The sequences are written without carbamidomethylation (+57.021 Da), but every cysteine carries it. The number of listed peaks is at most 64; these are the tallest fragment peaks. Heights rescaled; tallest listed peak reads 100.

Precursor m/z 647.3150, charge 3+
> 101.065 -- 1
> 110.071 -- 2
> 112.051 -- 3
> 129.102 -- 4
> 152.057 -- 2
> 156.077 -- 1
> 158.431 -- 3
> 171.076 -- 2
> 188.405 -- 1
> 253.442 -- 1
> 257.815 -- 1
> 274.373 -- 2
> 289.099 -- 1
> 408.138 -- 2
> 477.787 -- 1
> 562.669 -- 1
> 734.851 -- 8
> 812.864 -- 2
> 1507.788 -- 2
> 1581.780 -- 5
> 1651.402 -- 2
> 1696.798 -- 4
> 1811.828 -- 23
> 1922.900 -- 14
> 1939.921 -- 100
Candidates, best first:
1. KDDICYATTNRQEAVR - probable
Modified residues: only the fixed ones
Mass error: +0.7 ppm
Intensity explained: 75%
Cleavages seen: 4 of 15
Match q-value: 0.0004
Neutral mass: 1938.923 Da
Interpreted peaks: parent+ = 1939.921 | y(15)+ = 1811.828 | y(12)++ = 734.851 | y(13)+ = 1581.780 | y(14)+ = 1696.798 | b(3)-H2O++ = 171.076

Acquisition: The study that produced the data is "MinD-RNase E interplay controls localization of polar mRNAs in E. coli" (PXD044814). Species of origin: Escherichia coli. Conditions of this sample: strain: chi1488 (minicell-producing); material: minicells (cell poles); extract: anti-GFP pull-down of MS2-GFP-bound RNA, on-bead tryptic digest. Digest: trypsin. Instrument: Q Exactive Plus. Peaks come from MaxQuant's processed lists, in which most multiply charged fragments are given as 1+.